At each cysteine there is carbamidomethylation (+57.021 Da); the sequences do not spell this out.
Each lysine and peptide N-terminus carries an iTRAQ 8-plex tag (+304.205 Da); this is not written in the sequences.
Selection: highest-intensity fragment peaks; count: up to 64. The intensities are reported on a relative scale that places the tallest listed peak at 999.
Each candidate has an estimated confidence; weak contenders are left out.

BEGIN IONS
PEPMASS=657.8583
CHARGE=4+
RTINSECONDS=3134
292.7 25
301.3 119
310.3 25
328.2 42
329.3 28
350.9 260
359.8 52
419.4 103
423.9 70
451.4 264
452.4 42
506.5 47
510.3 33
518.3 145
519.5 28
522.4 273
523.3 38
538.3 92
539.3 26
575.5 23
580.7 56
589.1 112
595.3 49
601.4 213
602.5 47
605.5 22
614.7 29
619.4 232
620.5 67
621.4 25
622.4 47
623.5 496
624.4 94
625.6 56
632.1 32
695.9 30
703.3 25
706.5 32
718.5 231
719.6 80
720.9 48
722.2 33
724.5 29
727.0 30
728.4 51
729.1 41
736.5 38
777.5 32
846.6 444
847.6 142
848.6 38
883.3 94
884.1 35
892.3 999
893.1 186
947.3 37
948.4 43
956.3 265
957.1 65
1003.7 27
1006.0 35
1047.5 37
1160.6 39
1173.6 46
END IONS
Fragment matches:
419.4  b1
451.4  y1
452.4  y1 13C
518.3  b2
519.5  b2 13C
522.4  y2
523.3  y2 13C
601.4  b3-H2O
605.5  y3-H2O
619.4  b3
620.5  b3 13C
623.5  y3
624.4  y3 13C
718.5  b4
719.6  b4 13C
728.4  y10++
846.6  b5
883.3  b13++ or y13-H2O++
892.3  y13++
956.3  y14++
1003.7  b15++
1173.6  b8
Rank 1: NVTVQPDDPISFM(ox)QLTAK
Conf.: 0.99
Calculated mass: 2627.4090 Da; Precursor mass error: -1.9 ppm; Intensity explained: 65%; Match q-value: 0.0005; From protein: Coatomer subunit beta (Copb1, P23514); Precursor neutral mass: 2627.404 Da; Order taken from the database: P6-D8, P9-L15

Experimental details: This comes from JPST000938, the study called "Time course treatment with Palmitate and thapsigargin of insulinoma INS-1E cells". Organism of origin: Rattus rattus. Sample conditions: material: INS-1E insulinoma cells; strain: INS-1E. Enzymatic digestion was performed using trypsin. Precursors were fragmented using CID; instrument: LTQ Orbitrap Velos. The fragment scans are low resolution (about ±0.5 m/z).